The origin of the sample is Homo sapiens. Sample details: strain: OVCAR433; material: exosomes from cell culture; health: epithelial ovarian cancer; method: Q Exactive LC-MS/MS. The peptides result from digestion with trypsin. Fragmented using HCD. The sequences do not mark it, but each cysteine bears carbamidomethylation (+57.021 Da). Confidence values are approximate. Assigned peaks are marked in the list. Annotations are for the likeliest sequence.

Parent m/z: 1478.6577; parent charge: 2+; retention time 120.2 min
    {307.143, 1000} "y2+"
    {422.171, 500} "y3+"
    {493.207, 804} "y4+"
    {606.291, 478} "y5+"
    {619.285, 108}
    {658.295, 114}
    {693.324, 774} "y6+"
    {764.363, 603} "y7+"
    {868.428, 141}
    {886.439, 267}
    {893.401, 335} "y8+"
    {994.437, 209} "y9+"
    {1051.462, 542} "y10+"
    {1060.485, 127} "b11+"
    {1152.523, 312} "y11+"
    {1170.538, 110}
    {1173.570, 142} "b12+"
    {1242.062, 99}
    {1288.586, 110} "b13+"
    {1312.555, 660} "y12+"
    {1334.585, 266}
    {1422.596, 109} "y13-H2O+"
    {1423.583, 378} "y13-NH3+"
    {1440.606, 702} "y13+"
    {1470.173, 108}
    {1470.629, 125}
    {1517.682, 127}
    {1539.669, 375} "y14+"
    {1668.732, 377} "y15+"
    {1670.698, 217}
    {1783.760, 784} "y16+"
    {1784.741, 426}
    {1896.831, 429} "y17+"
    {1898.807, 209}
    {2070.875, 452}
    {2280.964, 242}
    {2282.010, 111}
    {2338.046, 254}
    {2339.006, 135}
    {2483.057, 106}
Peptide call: (+43.01)-AAFGQGSGPIMLDEVQCTGTEASLADCK (very high, 99%)
Molecular formula: C121H194N34O46S3
Share of listed intensity explained: 73%
Bond coverage: 16 of 27
Observed mass: 2955.301 Da